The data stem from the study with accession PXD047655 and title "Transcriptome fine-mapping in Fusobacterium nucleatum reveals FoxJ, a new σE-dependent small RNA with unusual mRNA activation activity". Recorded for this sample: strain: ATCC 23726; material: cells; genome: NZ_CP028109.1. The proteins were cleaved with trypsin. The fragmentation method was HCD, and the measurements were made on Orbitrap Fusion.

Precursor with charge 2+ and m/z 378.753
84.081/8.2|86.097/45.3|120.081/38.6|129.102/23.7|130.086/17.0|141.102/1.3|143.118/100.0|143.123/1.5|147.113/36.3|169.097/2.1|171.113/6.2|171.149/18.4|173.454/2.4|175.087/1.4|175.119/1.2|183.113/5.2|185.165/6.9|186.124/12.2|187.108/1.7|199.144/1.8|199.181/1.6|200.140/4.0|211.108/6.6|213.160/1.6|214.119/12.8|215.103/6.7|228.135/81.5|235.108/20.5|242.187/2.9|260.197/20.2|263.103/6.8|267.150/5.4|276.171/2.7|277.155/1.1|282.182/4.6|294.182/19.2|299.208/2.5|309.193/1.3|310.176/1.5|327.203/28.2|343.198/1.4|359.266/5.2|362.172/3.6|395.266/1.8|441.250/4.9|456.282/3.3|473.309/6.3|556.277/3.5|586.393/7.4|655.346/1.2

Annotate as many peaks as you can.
{"y1": 147.113, "y2": 260.197, "y3": 359.266, "y4": 473.309, "y5": 586.393, "b2": 171.113, "y1-H2O": 129.102, "y1-NH3": 130.086, "y2-H2O": 242.187, "y4-NH3": 456.282, "a2": 143.118, "internal VI-CO": 185.165, "internal NV-CO": 186.124, "internal LN-CO": 200.140, "internal VI": 213.160, "internal NV": 214.119, "internal LN": 228.135, "internal LNV": 327.203, "imm K-NH3": 84.081, "imm L/I": 86.097}

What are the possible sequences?
- GILNVIK (confidence 99%)

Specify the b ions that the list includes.
b2.

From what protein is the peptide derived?
Methyltransferase domain protein (HMPREF0397_0624, D5RBN9), residues 138 to 144.

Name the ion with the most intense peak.
m/z 143.118 is identified as a2, representing the first 2 residues (GI), charge 1+, minus CO.

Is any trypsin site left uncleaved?
No site was missed.